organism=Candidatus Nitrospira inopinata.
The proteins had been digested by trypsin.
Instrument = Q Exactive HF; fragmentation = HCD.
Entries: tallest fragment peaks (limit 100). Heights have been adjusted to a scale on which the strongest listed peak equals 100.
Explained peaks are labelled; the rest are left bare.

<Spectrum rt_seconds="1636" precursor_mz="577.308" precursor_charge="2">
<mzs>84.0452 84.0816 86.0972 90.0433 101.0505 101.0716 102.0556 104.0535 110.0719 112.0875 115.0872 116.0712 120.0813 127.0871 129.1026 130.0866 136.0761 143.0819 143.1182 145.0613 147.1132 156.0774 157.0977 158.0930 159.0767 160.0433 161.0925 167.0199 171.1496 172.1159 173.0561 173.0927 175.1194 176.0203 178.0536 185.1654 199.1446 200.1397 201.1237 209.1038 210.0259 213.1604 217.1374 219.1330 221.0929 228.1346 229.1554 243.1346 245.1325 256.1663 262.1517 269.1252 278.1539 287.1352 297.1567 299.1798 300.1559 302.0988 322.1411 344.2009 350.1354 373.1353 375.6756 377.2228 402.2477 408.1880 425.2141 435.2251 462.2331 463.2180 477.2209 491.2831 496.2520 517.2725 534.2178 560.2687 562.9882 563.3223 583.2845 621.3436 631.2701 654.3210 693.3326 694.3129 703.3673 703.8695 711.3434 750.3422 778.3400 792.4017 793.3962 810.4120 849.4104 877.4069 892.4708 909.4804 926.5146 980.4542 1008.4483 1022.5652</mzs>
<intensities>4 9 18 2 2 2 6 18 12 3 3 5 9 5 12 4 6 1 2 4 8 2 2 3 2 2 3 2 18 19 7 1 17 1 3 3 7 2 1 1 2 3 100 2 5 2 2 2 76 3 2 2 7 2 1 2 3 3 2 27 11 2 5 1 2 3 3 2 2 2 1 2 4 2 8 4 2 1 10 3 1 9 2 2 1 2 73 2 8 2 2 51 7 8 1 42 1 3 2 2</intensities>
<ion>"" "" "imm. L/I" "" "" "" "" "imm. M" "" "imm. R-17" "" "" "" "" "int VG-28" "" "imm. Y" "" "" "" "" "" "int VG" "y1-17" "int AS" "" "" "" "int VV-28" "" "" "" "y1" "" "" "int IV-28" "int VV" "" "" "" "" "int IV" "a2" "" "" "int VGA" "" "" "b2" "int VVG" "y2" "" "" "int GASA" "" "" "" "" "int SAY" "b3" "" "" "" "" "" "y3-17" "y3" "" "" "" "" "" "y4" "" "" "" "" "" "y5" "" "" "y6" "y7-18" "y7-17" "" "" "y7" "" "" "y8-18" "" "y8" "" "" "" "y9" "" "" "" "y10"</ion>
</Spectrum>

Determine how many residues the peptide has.
The peptide has 11 residues.

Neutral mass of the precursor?
Evaluating 2 × (m/z − 1.00728) gives 1152.601 Da.

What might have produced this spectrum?
MIVVGASAYSR, secure

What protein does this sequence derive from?
Serine hydroxymethyltransferase (glyA, A0A0S4KQC5), residues 173 to 183.